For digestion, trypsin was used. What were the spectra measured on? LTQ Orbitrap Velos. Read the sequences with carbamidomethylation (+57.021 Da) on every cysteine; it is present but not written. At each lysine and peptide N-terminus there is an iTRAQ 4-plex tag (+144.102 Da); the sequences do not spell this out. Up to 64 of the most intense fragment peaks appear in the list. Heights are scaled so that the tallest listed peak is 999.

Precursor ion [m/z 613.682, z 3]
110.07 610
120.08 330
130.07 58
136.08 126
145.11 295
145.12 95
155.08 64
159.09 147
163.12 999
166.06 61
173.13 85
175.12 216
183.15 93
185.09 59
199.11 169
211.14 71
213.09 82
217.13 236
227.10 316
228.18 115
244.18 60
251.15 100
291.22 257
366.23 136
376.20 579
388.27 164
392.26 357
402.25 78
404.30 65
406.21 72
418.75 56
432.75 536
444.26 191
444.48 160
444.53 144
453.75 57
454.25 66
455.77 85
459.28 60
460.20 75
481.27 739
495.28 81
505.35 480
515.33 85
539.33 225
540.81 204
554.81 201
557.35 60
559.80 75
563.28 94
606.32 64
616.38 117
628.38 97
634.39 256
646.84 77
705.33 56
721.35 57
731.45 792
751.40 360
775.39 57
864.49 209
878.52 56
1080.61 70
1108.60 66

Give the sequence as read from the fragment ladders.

The precursor ion (m/z 613.682, charge 3+) has a neutral mass of 1838.024 Da.

y series, reading in from the C-terminus, initial value water plus a proton (19.018):
y1 291.22: +272.20 = K(+144.10)
y2 392.26: +101.04 = T
y3 505.35: +113.09 = L/I
y4 634.39: +129.04 = E
y5 731.45: +97.06 = P
y6 878.52: +147.07 = F
Mass difference, last y ion to MH+: 960.51 = a gap, left open

b ladder, starting at 1.007 for a proton, read from the N-terminus:
b 751.40: +750.39 = a gap, left open
b 864.49: +113.09 = L/I
b 1108.60: +244.11 = a gap that may be F + P, or L/I + M (this step gives no order)

The complement of y 878.52 lies 97.03 from b 864.49: P

The steps fix <750.39>LPFPELTK, where a mass stands for residues that they leave open. L is written for L/I.

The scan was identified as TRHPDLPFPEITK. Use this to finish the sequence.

The gap of 750.39 is [iTRAQ4plex]-TRHPD, calculated 750.389.
The peptide's calculated mass is 1838.029 Da.

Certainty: near certain, 99%
Ions assigned:
immonium H: 110.07
immonium F: 120.08
internal LP-CO: 183.15
internal PD-CO: 185.09
internal PE-CO: 199.11
internal LP: 211.14
internal PD: 213.09
internal PE: 227.10
y_1: 291.22
y_5++: 366.23
b_5++: 376.20
y_2: 392.26
b_6++: 432.75
b_7++: 481.27
y_3: 505.35
b_8++: 554.81
y_4-H2O: 616.38
y_4: 634.39
y_5: 731.45
b_5: 751.40
b_6: 864.49
y_6: 878.52
a_8: 1080.61
b_8: 1108.60